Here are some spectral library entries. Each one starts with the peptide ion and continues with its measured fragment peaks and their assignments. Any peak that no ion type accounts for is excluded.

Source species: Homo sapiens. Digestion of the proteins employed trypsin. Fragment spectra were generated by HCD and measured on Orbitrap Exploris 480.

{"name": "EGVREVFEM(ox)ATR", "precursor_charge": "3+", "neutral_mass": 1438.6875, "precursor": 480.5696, "peaks": [[120.081,100.0,"imm(F)"],[175.119,20.1,"y1"],[276.167,10.3,"y2"],[303.140,4.6,"y5-H2O++"],[330.177,4.7,"y3-NH3"],[347.204,64.6,"y3"],[424.231,8.3,"b4-H2O"],[430.241,27.1,"y4-CH4SO"],[494.239,33.2,"y4"],[553.273,43.2,"b5-H2O"],[559.284,21.4,"y5-CH4SO"],[571.283,9.5,"b5"],[605.271,14.7,"y5-H2O"],[623.282,32.1,"y5"],[642.359,9.6,"a6"],[652.341,49.8,"b6-H2O"],[655.830,7.8,"y11++"],[670.353,21.2,"b6"],[706.352,12.2,"y6-CH4SO"],[770.350,12.4,"y6"],[799.410,18.8,"b7-H2O"],[817.420,9.5,"b7"],[928.454,7.9,"b8-H2O"]]}
How sure: near certain, 98%

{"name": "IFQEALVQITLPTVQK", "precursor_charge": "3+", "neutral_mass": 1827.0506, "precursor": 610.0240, "peaks": [[120.081,15.9,"imm(F)"],[129.102,5.0,"y1-H2O"],[147.113,4.6,"y1"],[157.134,21.7,"internal AL-CO"],[185.128,19.9,"internal AL"],[187.144,10.7,"internal IT-CO"],[197.128,7.1,"internal IT-H2O"],[199.108,3.6,"internal PT"],[215.139,7.2,"internal IT"],[228.134,12.8,"internal VQ"],[233.165,21.4,"a2"],[257.161,3.5,"y2-H2O"],[258.108,3.6,"internal QE"],[258.145,6.8,"y2-NH3"],[261.160,11.1,"b2"],[275.171,7.2,"y2"],[276.134,7.0,"internal FQ"],[286.674,10.6,"y5++"],[314.171,5.9,"internal EAL"],[329.146,5.4,"internal QEA"],[374.240,6.3,"y3"],[389.218,6.8,"b3"],[413.240,3.6,"internal EALV"],[426.234,9.0,"internal PTVQ"],[442.231,4.7,"internal QEAL"],[476.214,6.6,"internal FQEA"],[505.306,6.0,"y9-H2O++"],[518.259,4.4,"b4"],[554.330,5.7,"y5-H2O"],[561.303,3.9,"a5"],[572.341,100.0,"y5"],[589.298,22.3,"b5"],[674.386,4.6,"a6"],[685.424,23.9,"y6"],[702.382,37.3,"b6"],[786.472,61.2,"y7"],[801.451,19.9,"b7"],[899.556,33.5,"y8"],[929.509,10.3,"b8"],[1010.589,7.0,"y9-NH3"],[1027.614,11.0,"y9"]]}
How sure: near certain, 99%